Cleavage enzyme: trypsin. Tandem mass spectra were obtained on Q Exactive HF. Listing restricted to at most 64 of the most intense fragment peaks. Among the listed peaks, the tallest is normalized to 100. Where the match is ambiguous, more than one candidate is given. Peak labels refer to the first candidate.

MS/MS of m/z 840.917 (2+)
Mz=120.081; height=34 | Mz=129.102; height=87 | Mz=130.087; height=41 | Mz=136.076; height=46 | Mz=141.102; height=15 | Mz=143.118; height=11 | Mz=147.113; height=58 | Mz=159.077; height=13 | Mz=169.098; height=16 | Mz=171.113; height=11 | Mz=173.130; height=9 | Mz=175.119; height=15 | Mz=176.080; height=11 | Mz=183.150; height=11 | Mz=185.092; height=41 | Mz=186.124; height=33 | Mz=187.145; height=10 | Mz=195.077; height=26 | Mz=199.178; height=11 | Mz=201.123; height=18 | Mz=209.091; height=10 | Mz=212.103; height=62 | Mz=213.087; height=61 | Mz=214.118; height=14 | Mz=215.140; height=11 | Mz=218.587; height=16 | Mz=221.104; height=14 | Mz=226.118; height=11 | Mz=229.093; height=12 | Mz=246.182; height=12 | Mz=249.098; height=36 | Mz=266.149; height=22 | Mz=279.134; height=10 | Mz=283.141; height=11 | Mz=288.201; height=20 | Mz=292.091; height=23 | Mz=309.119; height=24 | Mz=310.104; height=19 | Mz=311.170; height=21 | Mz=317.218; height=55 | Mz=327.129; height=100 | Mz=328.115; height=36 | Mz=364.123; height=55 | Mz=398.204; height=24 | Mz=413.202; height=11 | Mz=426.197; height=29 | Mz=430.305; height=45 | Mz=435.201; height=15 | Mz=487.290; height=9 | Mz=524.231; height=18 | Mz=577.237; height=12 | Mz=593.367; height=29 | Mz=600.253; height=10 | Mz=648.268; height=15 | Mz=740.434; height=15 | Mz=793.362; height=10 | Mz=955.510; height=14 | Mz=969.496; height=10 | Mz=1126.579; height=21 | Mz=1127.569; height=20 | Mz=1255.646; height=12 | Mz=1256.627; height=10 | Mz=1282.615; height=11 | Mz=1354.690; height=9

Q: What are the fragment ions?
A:
m/z 147.113: y1
m/z 317.218: y3
m/z 430.305: y4
m/z 593.367: y5
m/z 740.434: y6
m/z 1126.579: y10
m/z 1354.690: y12
m/z 213.087: b2
m/z 327.129: b3
m/z 426.197: b4
m/z 129.102: y1-H2O
m/z 130.087: y1-NH3
m/z 195.077: b2-H2O
m/z 309.119: b3-H2O
m/z 310.104: b3-NH3
m/z 185.092: a2
m/z 398.204: a4
m/z 143.118: IG-CO internal
m/z 159.077: GT internal
m/z 171.113: IG internal
m/z 186.124: NV-CO internal
m/z 212.103: PN internal
m/z 214.118: NV internal
m/z 229.093: NN internal
m/z 311.170: PNV internal
m/z 120.081: immonium F
m/z 136.076: immonium Y

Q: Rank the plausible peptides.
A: DPNVEGTNNFYIGLK
How sure: very strong

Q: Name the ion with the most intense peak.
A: The ion b3 accounts for m/z 327.129: the first 3 residues (DPN), charge 1+.

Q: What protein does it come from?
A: Rhamnogalacturonase A/B/Epimerase-like pectate lyase domain-containing protein (Aud_003060, A0A8E0QPP0, Aspergillus udagawae), residues 207 to 221; the same sequence is also encoded elsewhere (other genes: 6).

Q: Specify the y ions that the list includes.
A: y1, y3, y4, y5, y6, y10 and y12.

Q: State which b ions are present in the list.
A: b2, b3 and b4.